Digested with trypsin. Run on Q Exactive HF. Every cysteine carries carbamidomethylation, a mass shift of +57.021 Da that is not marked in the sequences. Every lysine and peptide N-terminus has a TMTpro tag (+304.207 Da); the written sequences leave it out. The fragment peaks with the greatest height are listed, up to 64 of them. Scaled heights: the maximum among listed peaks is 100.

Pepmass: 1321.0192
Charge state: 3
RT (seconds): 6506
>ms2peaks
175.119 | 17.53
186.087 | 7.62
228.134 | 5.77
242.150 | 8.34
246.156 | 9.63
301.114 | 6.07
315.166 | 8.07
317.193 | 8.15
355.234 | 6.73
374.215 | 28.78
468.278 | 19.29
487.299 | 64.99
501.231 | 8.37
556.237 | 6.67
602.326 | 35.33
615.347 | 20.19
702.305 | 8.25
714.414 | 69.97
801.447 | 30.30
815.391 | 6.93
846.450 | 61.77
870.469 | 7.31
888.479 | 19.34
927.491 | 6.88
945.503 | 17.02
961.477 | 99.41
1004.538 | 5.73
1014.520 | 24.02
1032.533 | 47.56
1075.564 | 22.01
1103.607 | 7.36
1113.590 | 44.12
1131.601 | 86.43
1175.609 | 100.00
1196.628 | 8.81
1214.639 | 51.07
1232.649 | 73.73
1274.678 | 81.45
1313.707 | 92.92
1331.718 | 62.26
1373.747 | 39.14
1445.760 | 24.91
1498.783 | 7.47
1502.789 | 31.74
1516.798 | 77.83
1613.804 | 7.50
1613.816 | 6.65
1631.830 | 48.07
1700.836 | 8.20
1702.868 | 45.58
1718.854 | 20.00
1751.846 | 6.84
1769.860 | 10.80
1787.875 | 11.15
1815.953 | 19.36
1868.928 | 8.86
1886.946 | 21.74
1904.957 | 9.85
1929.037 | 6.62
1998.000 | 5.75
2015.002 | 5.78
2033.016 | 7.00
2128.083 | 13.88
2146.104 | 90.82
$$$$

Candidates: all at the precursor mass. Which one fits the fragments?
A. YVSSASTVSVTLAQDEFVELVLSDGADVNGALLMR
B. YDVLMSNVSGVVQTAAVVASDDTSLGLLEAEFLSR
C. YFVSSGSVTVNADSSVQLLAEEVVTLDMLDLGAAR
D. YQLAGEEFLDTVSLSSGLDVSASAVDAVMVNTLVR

C
Looking at matched b and y ions, we get 2 for A, 2 for B, 32 for C and 3 for D.

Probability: 0.99
Ion assignments:
175.119,y1 +R
246.156,y2 +A
317.193,y3 +A
374.215,y4 +G
487.299,y5 +L
602.326,y6 +D
846.450,y8 +ML
961.477,y9 +D
1175.609,y11 +TL
1274.678,y12 +V
1373.747,y13 +V
1502.789,y14 +E
1702.868,y16 +AE
1815.953,y17 +L
1929.037,y18 +L
468.278,b1 +Y
615.347,b2 +F
714.414,b3 +V
801.447,b4 +S
888.479,b5 +S
945.503,b6 +G
1032.533,b7 +S
1131.601,b8 +V
1232.649,b9 +T
1331.718,b10 +V
1445.760,b11 +N
1516.798,b12 +A
1631.830,b13 +D
1718.854,b14 +S
1904.957,b16 +SV
2033.016,b17 +Q
2146.104,b18 +L
870.469,b5-18
927.491,b6-18
1014.520,b7-18
1113.590,b8-18
1214.639,b9-18
1313.707,b10-18
1498.783,b12-18
1613.816,b13-18
1700.836,b14-18
1787.875,b15-18
1886.946,b16-18
2015.002,b17-18
2128.083,b18-18
1004.538,a7
1103.607,a8
186.087,int NA
228.134,int VQ
242.150,int QL
301.114,int NAD
315.166,int TVN
355.234,int QLL